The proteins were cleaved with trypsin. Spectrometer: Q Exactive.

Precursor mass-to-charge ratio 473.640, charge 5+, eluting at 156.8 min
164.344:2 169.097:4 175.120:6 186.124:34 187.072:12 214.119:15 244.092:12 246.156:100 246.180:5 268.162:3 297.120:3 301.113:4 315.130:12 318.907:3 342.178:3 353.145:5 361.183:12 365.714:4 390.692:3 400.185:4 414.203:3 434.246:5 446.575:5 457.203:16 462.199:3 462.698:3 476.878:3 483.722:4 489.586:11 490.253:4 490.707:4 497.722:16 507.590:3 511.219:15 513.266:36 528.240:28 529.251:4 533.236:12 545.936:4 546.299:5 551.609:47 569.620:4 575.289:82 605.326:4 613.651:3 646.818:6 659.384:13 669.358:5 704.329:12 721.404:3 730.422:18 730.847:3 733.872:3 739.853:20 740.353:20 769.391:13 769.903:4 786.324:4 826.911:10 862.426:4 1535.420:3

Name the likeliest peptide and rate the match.
NVQDAIADAEQRGEHALK[Carbamidomethyl]DAR, fairly high, 90%

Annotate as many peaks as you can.
| m/z | ion |
|---|---|
| 175.12 | y1 |
| 186.12 | a2 |
| 187.07 | int. DA |
| 214.12 | b2 |
| 244.09 | int. QD |
| 246.16 | y2 |
| 315.13 | int. QDA |
| 342.18 | b3 |
| 361.18 | y3 |
| 365.71 | y6(2+) |
| 434.25 | y7(2+) |
| 446.58 | y11(3+) |
| 457.20 | b4 |
| 489.59 | y12(3+) |
| 490.25 | y8-NH3(2+) |
| 511.22 | b5-NH3 |
| 513.27 | y13(3+) |
| 528.24 | b5 |
| 546.30 | y4 |
| 551.61 | y14(3+) |
| 575.29 | y15(3+) |
| 605.33 | y10(2+) |
| 659.38 | y5 |
| 669.36 | y11(2+) |
| 730.42 | y6 |
| 733.87 | y12(2+) |
| 740.35 | b14-H2O(2+) |
| 769.39 | y13(2+) |
| 826.91 | y14(2+) |
| 862.43 | y15(2+) |

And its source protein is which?
Keratin, type II cytoskeletal 2 epidermal (KRT2, P35908, Homo sapiens), residues 419 to 439.

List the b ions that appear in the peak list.
b2, b3, b4 and b5.

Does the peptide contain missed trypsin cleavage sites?
Cleavage did not occur after R12; the total is 1.

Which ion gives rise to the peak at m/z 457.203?
The m/z 457.203 peak is b4, meaning the first 4 residues (NVQD), charge 1+.